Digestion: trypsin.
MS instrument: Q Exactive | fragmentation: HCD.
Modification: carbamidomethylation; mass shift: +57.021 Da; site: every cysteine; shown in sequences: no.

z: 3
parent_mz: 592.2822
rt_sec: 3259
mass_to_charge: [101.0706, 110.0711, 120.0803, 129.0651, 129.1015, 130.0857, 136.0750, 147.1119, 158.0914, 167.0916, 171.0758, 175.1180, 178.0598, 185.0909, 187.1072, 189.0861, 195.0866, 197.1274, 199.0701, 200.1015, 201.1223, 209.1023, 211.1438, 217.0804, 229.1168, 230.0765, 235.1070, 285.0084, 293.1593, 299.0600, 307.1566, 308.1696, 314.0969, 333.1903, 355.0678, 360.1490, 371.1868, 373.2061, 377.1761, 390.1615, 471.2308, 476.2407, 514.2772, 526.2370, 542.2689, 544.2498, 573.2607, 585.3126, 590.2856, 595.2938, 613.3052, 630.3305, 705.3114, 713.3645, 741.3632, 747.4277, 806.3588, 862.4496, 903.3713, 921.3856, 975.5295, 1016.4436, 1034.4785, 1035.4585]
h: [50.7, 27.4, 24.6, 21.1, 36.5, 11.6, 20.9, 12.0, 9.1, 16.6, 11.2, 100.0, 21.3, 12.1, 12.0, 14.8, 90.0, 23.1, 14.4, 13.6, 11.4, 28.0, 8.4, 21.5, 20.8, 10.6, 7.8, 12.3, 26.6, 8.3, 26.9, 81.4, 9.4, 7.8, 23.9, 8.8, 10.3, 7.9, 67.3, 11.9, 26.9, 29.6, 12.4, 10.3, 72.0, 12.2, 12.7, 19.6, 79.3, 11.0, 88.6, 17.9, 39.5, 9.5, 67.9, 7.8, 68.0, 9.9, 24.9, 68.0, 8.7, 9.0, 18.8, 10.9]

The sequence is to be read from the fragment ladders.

Taking the precursor at m/z 592.2822 with its charge of 3+, we get a neutral mass of 1773.825 Da.

Series: y; read from: C-terminus; start: water plus a proton (19.018):
y1 175.1180: +156.1002 = R
y3 377.1761: +202.0581 = a gap (could be A + M, or D + S, in either order)
y4 476.2407: +99.0646 = V
y5 590.2856: +114.0449 = N
y6 705.3114: +115.0258 = D
y7 806.3588: +101.0474 = T
y8 921.3856: +115.0268 = D
MH+ exceeds the last y ion by 853.45, corresponding to an unresolved gap

b series read N-terminus first; origin at a proton (1.007):
b2 195.0866: +194.0793 = a gap (could be G + H, in either order)
b3 308.1696: +113.0830 = L/I
b4 471.2308: +163.0612 = Y
b5 542.2689: +71.0381 = A
b6 613.3052: +71.0363 = A
b7 741.3632: +128.0580 = Q

Joining the ladders at b 741.3632 and y 921.3856: 113.09 = L/I

Result: {194.0793}LYAAQLDTDNV{202.0581}R, incomplete where a mass is shown. L is written for L/I.

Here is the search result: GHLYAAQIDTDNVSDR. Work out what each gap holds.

194.0793 = GH (calculated 194.080)
202.0581 = SD (calculated 202.059)
Calculated mass 1773.828 Da; observed 1773.825 Da.

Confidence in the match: 0.99
Peak identities:
- 175.1180: y1
- 377.1761: y3
- 476.2407: y4
- 590.2856: y5
- 705.3114: y6
- 806.3588: y7
- 921.3856: y8
- 195.0866: b2
- 308.1696: b3
- 471.2308: b4
- 542.2689: b5
- 613.3052: b6
- 307.1566: b6++
- 741.3632: b7
- 371.1868: b7++
- 158.0914: y1-NH3
- 360.1490: y3-NH3
- 573.2607: y5-NH3
- 903.3713: y8-H2O
- 595.2938: b6-H2O
- 167.0916: a2
- 514.2772: a5
- 585.3126: a6
- 713.3645: a7
- 187.1072: internal VS
- 189.0861: internal DT-CO
- 199.0701: internal DT-H2O
- 200.1015: internal AQ
- 201.1223: internal ID-CO
- 217.0804: internal DT
- 229.1168: internal ID
- 230.0765: internal DN
- 235.1070: internal YA
- 101.0706: imm Q
- 110.0711: imm H
- 136.0750: imm Y